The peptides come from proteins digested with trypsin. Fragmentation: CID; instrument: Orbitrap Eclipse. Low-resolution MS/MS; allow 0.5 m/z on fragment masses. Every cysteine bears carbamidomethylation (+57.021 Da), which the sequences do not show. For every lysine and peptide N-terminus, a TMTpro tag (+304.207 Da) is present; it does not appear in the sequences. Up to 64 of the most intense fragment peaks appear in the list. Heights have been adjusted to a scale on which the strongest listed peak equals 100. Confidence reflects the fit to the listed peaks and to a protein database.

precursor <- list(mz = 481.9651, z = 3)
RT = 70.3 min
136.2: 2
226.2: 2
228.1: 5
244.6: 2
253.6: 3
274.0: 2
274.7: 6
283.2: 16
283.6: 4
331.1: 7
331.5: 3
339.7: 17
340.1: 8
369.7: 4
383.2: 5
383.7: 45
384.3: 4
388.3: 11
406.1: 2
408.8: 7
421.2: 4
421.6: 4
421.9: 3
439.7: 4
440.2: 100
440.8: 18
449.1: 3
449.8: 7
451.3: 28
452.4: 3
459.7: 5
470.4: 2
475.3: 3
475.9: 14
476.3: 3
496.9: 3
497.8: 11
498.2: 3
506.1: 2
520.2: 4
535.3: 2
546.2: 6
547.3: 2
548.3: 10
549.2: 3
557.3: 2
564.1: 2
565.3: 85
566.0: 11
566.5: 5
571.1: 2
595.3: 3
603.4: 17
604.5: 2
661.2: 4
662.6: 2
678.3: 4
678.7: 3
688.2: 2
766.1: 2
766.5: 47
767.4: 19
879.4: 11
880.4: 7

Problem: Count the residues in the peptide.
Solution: Peptide length = 8 residues.

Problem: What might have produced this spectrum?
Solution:
* GIAGYLNK, 99%

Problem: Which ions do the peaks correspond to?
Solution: Imm-Y at 136.2, y2 2+ at 283.2, y3 2+ at 339.7, b5 2+ at 383.7, b6 2+ at 440.2, y5 2+ at 449.8, y1 at 451.3, y1 13C at 452.4, b2 at 475.3, precursor-H2O 3+ at 475.9, b3 at 546.2, y2-NH3 at 548.3, y2-NH3 13C at 549.2, y2 at 565.3, b4 at 603.4, b4 13C at 604.5, y3 at 678.3, b5 at 766.5, b5 13C at 767.4, b6 at 879.4, b6 13C at 880.4

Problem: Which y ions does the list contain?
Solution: y1, y2, y3 and y5.

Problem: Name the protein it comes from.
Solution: Alpha-amylase (KY5_2222, A0A291Q620), residues 207 to 214.